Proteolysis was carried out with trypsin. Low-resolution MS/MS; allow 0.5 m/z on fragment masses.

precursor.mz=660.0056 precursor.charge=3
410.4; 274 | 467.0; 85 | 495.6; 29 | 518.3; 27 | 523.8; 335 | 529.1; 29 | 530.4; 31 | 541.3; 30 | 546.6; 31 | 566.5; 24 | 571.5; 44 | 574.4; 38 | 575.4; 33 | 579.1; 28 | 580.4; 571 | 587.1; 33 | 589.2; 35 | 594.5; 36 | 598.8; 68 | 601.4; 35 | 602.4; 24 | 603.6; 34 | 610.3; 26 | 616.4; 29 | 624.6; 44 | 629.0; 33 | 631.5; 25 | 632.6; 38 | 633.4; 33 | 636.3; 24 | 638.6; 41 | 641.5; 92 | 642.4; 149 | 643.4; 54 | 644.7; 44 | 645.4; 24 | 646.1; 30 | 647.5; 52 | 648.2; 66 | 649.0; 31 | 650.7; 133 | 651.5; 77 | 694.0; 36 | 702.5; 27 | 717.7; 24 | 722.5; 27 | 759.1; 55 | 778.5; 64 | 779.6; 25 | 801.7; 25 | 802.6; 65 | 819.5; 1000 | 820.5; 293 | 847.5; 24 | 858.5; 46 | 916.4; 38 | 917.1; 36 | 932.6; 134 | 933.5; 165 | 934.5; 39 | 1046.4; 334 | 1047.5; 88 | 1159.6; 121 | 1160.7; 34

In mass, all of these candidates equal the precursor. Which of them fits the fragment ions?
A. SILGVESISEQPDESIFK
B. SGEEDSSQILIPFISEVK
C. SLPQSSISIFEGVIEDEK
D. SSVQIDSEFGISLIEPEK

B.

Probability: 0.99
Identified fragments: 410.4 -> y7 2+ | 467.0 -> y8 2+ | 518.3 -> b5 | 523.8 -> b10 2+ or y9 2+ | 722.5 -> y6 | 819.5 -> y7 | 820.5 -> y7 13C | 932.6 -> y8 | 933.5 -> b9 | 934.5 -> b9 13C | 1046.4 -> b10 | 1047.5 -> b10 13C | 1159.6 -> b11 | 1160.7 -> b11 13C